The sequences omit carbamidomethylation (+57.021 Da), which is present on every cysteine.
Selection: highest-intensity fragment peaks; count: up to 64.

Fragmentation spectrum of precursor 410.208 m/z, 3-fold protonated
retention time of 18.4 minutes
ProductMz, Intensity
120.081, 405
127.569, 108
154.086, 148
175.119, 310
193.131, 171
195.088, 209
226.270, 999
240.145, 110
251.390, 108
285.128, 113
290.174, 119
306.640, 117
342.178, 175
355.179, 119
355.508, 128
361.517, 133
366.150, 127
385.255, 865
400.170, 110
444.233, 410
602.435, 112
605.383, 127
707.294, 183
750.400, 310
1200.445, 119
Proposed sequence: FGHHGGNHPIR, probability 0.99
Mods: none | Elemental formula: C54H77N21O13 | Explained intensity: 54% | Bonds covered: 6 of 10 | Organism: Chlamydomonas reinhardtii | Measured neutral mass: 1227.602 Da | Stretches of unproven order: F1-G2, G5-N7, P9-I10
Fragment assignments:
120.081  Imm-F
175.119  y1
193.131  y3²⁺
195.088  GH internal
342.178  y9³⁺
366.150  HGGN internal
385.255  y3
444.233  y8²⁺
707.294  b7
750.400  y7

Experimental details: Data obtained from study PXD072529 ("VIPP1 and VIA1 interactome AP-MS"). Species in the dataset: Synechocystis sp. PCC 6803 and Chlamydomonas reinhardtii. Recorded for this sample: extract: co-immunoprecipitation eluate, in-gel trypsin digest. The digest was prepared with trypsin. The technique used to fragment the peptides was HCD.